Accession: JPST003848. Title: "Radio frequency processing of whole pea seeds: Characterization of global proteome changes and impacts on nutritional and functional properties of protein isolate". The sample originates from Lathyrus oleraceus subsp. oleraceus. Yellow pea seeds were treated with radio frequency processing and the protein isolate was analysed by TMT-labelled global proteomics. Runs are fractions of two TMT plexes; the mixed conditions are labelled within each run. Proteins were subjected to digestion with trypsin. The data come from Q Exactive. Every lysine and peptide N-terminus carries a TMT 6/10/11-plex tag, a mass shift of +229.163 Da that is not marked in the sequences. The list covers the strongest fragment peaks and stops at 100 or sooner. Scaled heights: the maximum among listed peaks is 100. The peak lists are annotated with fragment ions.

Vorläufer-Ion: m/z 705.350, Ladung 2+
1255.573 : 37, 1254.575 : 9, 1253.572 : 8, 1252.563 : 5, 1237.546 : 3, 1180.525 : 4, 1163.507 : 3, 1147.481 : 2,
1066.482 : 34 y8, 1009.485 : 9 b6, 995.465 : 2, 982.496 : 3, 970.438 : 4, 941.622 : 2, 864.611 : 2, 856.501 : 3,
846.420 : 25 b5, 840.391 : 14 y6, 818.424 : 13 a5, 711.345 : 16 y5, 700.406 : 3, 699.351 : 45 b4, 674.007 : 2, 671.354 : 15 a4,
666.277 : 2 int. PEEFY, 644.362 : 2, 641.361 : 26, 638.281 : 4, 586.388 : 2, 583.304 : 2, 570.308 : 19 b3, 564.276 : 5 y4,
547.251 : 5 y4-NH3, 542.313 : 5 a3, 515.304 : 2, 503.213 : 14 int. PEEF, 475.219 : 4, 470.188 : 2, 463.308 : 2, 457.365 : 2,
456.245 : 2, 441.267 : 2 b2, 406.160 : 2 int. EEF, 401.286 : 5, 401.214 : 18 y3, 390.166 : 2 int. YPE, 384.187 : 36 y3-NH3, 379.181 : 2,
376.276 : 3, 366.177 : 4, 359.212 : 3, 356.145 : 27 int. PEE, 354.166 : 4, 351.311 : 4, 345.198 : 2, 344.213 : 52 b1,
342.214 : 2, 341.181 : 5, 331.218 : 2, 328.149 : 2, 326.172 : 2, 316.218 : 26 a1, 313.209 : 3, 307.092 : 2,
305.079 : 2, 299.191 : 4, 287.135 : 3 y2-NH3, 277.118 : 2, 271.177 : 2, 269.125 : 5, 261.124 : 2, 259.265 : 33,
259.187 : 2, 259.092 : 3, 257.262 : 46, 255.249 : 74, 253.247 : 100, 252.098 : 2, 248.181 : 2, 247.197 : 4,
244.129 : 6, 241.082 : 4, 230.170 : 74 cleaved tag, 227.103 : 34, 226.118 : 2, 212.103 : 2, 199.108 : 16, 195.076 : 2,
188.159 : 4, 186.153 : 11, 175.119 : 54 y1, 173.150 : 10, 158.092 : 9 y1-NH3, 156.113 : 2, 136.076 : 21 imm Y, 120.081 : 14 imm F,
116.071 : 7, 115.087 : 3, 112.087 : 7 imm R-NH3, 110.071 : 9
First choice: NPEEFYPER, probability 99%
Formula: C61[13C]4H93N14[15N]O20
Explained intensity: 49%
Backbone bonds with an ion: 7 of 8